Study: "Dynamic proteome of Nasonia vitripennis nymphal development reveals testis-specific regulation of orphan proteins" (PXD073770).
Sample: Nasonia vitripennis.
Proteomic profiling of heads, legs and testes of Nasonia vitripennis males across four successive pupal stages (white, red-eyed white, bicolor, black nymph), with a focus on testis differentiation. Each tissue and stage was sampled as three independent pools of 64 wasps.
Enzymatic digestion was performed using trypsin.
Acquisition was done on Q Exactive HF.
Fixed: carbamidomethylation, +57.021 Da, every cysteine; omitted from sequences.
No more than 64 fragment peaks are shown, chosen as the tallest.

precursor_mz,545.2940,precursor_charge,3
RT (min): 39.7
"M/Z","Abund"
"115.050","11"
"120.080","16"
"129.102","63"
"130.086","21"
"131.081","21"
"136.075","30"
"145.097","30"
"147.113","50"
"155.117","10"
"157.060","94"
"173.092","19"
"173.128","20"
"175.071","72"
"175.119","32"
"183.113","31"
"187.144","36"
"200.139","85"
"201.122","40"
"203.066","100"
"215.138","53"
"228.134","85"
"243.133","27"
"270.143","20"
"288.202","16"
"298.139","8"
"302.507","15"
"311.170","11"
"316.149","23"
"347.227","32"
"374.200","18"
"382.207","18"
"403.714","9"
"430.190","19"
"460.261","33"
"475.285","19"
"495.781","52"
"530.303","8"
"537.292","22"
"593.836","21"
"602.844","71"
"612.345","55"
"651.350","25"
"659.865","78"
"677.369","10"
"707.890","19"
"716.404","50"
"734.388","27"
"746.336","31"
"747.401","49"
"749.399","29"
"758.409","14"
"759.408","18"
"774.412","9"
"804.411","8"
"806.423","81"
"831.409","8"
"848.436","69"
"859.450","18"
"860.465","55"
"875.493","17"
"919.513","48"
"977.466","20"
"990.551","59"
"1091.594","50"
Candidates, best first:
* SDLNLTALGHHQSLK: 99%
Mods: none
Precursor error: +1.1 ppm
Share of listed intensity explained: 68%
Bond coverage: 12 of 14
Protein: CH-like domain-containing protein (100123853, A0A7M7G9Z5)
Location: 145-159
Taxon: Nasonia vitripennis
Fragment annotation: b2 = 203.066, int. LN-CO = 200.139, int. LN = 228.134, y7 = 806.423, y12²⁺ = 659.865, a2 = 175.071, y11²⁺ = 602.844, y1-H2O = 129.102, y9 = 990.551, y5 = 612.345, int. LT = 215.138, y9²⁺ = 495.781, y1 = 147.113, y10 = 1091.594, y13²⁺ = 716.404, y8 = 919.513, int. SL = 201.122, int. LT-CO = 187.144, y8²⁺ = 460.261, y3 = 347.227, int. SL-H2O = 183.113, int. TA-CO = 145.097, y6 = 749.399, y12-NH3²⁺ = 651.350, b3 = 316.149, y10-H2O²⁺ = 537.292, y11-H2O²⁺ = 593.836, y1-NH3 = 130.086, int. SL-CO = 173.128, b4 = 430.190, y13-NH3²⁺ = 707.890, y4 = 475.285, int. TA = 173.092, y7²⁺ = 403.714, b3-H2O = 298.139